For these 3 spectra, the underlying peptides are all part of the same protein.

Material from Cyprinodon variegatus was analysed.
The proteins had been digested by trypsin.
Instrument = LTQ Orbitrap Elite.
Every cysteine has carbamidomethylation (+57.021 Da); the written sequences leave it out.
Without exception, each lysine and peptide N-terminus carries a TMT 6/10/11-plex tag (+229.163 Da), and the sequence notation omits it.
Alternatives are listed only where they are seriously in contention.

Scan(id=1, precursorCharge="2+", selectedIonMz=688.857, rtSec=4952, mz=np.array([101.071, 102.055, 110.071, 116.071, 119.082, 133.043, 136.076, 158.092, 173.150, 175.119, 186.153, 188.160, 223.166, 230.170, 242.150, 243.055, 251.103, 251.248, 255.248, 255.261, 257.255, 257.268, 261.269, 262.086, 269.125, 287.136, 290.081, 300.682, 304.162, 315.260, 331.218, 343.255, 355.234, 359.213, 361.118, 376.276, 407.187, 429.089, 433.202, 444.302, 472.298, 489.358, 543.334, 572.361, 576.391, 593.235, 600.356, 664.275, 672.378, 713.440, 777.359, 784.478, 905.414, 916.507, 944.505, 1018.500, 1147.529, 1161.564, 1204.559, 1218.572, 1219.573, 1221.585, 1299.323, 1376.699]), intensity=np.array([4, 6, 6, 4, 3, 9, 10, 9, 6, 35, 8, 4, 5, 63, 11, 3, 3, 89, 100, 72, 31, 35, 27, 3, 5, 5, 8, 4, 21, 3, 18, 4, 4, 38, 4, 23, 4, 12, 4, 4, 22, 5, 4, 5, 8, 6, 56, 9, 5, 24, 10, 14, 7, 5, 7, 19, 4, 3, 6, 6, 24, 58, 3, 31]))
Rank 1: ELQLACEER
Posterior probability: 99%
Labelled peaks:
101.071 → immonium Q
102.055 → immonium E
133.043 → immonium C(cam)
158.092 → y1-NH3
175.119 → y1
230.170 → intact tag
287.136 → y2-NH3
304.162 → y2
331.218 → a1
355.234 → internal-LQL
359.213 → b1
361.118 → internal-ACE
433.202 → y3
444.302 → a2
472.298 → b2
572.361 → a3
593.235 → y4
600.356 → b3
664.275 → y5
713.440 → b4
777.359 → y6
784.478 → b5
905.414 → y7
944.505 → b6
1018.500 → y8
1376.699 → parent

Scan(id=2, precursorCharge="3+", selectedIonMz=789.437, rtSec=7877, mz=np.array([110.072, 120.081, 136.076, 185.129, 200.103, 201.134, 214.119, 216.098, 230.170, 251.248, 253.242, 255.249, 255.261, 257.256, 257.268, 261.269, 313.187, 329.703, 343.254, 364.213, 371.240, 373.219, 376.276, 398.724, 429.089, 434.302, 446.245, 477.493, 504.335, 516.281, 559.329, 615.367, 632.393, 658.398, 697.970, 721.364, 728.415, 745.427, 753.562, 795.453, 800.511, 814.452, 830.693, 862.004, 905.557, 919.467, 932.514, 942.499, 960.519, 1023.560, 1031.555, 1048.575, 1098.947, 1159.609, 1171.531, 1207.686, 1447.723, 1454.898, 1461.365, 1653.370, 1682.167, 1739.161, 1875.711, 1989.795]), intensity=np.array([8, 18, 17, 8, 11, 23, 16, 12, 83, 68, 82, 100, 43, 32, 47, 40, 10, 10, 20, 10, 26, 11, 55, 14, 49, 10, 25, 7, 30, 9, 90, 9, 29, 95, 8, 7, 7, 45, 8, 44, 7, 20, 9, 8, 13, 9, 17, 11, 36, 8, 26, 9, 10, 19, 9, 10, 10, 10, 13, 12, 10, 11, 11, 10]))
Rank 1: TDLVSSQAQLAEVYQQK
Posterior probability: 99%
Labelled peaks:
136.076 → immonium Y
230.170 → intact tag
313.187 → internal-AQL
376.276 → y1
446.245 → b2
504.335 → y2
559.329 → b3
615.367 → y3-NH3
632.393 → y3
658.398 → b4
745.427 → b5
795.453 → y4
814.452 → b6-H2O
942.499 → b7-H2O
960.519 → b7
1023.560 → y6
1031.555 → b8
1159.609 → b9
1207.686 → y8

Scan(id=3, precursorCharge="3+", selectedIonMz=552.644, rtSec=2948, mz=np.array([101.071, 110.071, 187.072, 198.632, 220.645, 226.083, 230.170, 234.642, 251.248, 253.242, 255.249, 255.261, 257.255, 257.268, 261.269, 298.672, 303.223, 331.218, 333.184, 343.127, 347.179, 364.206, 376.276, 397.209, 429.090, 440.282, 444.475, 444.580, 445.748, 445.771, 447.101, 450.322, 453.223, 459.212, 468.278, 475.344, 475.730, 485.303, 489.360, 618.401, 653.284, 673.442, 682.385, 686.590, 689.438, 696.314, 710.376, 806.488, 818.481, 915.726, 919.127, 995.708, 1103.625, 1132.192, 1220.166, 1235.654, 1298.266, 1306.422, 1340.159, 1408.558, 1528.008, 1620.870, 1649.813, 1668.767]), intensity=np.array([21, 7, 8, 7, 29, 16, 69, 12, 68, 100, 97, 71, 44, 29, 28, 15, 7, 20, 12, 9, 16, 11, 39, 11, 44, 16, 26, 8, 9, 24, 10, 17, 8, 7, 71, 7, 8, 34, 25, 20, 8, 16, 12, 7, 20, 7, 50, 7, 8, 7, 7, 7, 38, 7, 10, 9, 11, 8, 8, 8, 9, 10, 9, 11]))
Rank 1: THQNQEAELK
Posterior probability: 99%
Labelled peaks:
101.071 → immonium Q
110.071 → immonium H
230.170 → intact tag
234.642 → b2++
298.672 → b3++
303.223 → a1
331.218 → b1
347.179 → b4-NH3++
376.276 → y1
440.282 → a2
468.278 → b2
475.730 → b6-NH3++
489.360 → y2
618.401 → y3
682.385 → a4
689.438 → y4
710.376 → b4
818.481 → y5

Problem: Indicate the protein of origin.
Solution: Cingulin (A0A3Q2EKF1).

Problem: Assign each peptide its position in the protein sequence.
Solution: TDLVSSQAQLAEVYQQK (464-480), THQNQEAELK (661-670), ELQLACEER (917-925).

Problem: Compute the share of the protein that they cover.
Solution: Together they cover 36 out of 1198 residues (3%).